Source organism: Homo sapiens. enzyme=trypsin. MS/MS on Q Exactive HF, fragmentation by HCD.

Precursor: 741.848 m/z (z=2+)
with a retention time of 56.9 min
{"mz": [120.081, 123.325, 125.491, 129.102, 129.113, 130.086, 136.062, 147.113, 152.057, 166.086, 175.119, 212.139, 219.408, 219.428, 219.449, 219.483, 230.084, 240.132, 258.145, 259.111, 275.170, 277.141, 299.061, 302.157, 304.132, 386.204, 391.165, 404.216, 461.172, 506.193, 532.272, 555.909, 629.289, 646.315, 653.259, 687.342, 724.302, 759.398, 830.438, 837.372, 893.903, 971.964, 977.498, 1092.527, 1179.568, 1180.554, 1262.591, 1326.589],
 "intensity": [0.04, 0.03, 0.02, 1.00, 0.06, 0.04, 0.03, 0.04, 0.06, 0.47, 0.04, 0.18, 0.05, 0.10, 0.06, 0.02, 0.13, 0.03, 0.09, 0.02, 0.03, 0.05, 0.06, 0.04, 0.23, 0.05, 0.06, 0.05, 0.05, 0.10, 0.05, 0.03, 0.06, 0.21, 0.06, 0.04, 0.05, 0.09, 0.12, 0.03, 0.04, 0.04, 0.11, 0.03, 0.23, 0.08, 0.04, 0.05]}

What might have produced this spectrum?
[+57.0215]-VM[+15.9949]SDFAINQEQK
Probability correct: 90%

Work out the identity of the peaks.
* 120.081 = immonium F
* 129.102 = a_1
* 130.086 = y_1-NH3
* 147.113 = y_1
* 240.132 = b_2-CH4SO
* 258.145 = y_2-NH3
* 275.170 = y_2
* 304.132 = b_2
* 386.204 = y_3-H2O
* 391.165 = b_3
* 404.216 = y_3
* 506.193 = b_4
* 532.272 = y_4
* 629.289 = y_5-NH3
* 646.315 = y_5
* 653.259 = b_5
* 724.302 = b_6
* 759.398 = y_6
* 830.438 = y_7
* 837.372 = b_7
* 977.498 = y_8
* 1092.527 = y_9
* 1179.568 = y_10
* 1262.591 = y_11-CH4SO
* 1326.589 = y_11